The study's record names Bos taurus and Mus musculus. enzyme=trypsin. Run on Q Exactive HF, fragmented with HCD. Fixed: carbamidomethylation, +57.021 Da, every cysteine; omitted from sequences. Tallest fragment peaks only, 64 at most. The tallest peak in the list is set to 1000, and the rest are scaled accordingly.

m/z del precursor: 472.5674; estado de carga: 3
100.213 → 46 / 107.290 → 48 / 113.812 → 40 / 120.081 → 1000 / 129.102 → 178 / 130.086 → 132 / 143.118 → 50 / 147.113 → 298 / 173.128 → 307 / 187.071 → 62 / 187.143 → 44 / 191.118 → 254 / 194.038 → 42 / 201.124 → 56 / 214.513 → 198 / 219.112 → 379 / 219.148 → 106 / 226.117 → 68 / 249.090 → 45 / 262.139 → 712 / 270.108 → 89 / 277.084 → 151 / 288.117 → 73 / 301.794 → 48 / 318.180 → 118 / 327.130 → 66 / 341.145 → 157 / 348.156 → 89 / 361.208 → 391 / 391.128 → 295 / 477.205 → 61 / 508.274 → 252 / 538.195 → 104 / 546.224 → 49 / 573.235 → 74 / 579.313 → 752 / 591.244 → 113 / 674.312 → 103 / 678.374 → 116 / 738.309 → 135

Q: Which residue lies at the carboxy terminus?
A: Residue: lysine (K).

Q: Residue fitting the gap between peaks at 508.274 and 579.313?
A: Subtraction gives 71.039, which matches the residue mass of alanine (A) (71.037).

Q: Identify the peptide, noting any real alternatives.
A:
#1 TVM(+15.99)ENFVAFVDK, 99%

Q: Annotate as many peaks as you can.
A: 120.081 (F immonium); 579.313 (y5); 262.139 (y2); 361.208 (y3); 219.112 (int(AF)); 173.128 (a2); 147.113 (y1); 391.128 (int(M(+15.99)EN)); 191.118 (int(AF-CO)); 508.274 (y4); 129.102 (y1-H2O); 277.084 (int(M(+15.99)E)); 738.309 (b6); 130.086 (y1-NH3); 318.180 (int(FVA)); 678.374 (y6); 591.244 (b5); 538.195 (int(M(+15.99)ENF)); 674.312 (b6-CH4SO); 348.156 (b3); 573.235 (b5-H2O); 477.205 (b4); 201.124 (b2); 249.090 (int(M(+15.99)E-CO))

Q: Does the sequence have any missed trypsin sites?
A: No missed cleavages.

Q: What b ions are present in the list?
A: b2, b3, b4, b5 and b6.

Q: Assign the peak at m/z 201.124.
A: The annotation at m/z 201.124 is b2, which stands for the first 2 residues (TV), charge 1+.